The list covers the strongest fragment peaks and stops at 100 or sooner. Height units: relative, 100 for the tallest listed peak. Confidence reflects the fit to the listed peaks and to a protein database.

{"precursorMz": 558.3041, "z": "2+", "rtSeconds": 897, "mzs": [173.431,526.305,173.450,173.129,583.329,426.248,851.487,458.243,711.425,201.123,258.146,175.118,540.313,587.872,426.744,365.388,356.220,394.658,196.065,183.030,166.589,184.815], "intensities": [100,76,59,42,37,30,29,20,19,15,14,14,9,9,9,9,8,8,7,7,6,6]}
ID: SLGM[Oxidation]KGTHIR
Est. probability: 99%
Modifications: oxidation on M4
Molecular formula: C46H82N16O14S
Theoretical neutral mass: 1114.5917 Da
Precursor error: +1.7 ppm
Matched intensity: 57%
Bonds covered: 6 of 9
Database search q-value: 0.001
Interpreted peaks: 173.13: a2, 175.12: y1, 201.12: b2, 258.15: b3, 356.22: y6²⁺, 426.25: y8-CH4SO²⁺, 458.24: y8²⁺, 526.31: y4, 583.33: y5, 711.43: y6, 851.49: y8-CH4SO

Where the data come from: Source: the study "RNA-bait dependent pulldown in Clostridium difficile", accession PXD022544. organism=Clostridioides difficile 630. The sample: strain: 630; material: cell lysate; extract: RNA-bait pull-down eluate (streptavidin beads). Digestion: trypsin. Instrument: Orbitrap Fusion (fragmentation by HCD).